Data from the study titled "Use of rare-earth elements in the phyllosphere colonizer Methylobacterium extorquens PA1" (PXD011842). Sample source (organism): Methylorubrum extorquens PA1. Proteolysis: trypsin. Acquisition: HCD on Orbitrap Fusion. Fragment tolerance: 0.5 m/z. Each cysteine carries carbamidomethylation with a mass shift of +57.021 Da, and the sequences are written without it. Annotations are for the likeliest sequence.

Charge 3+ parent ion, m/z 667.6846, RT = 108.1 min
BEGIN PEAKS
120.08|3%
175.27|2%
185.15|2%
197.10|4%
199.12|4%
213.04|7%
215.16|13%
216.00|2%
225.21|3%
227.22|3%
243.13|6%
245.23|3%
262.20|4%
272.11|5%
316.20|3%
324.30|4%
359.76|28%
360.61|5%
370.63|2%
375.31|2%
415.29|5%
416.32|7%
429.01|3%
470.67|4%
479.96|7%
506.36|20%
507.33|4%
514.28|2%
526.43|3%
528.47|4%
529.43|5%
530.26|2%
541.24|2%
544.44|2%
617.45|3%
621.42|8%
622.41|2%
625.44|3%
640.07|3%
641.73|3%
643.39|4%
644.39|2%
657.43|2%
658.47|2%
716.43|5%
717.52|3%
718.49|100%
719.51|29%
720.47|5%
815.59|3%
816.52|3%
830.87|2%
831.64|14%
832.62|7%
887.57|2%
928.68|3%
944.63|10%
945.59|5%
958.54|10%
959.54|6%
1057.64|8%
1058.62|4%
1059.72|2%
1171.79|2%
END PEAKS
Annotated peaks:
  175.27 y1 +R
  262.20 y2 +S
  375.31 y3 +L
  506.36 y4 +M
  621.42 y5 +D
  718.49 y6 +P
  359.76 y6++
  831.64 y7 +L
  416.32 y7++
  944.63 y8 +L
  514.28 b5
  643.39 b6 +E
  887.57 b8 +PF
  958.54 b9 +A
  479.96 b9++
  1057.64 b10 +V
  529.43 b10++
  245.23 y2-NH3
  225.21 b2-H2O
  324.30 b3-H2O
  625.44 b6-H2O
  215.16 a2
  120.08 F immonium
  507.33 y4 M+1
  719.51 y6 M+1
  832.62 y7 M+1
  945.59 y8 M+1
  959.54 b9 M+1
  1058.62 b10 M+1
First choice: EIVGDEPFAVLLPDMLSR
Estimated confidence: 99%
PTMs: none | Molecular formula: C90H145N21O28S | Calculated monoisotopic mass: 2000.0289 Da | Precursor error: +1.6 ppm | Matched intensity: 73% | Bonds covered: 12 of 17 | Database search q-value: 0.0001 | From protein: UTP--glucose-1-phosphate uridylyltransferase (galU, A0A2N9AP30) | Protein positions: 125-142 | Species: Methylorubrum extorquens | Precursor neutral mass: 2000.032 Da | Stretches of unproven order: E1-D5, P7-F8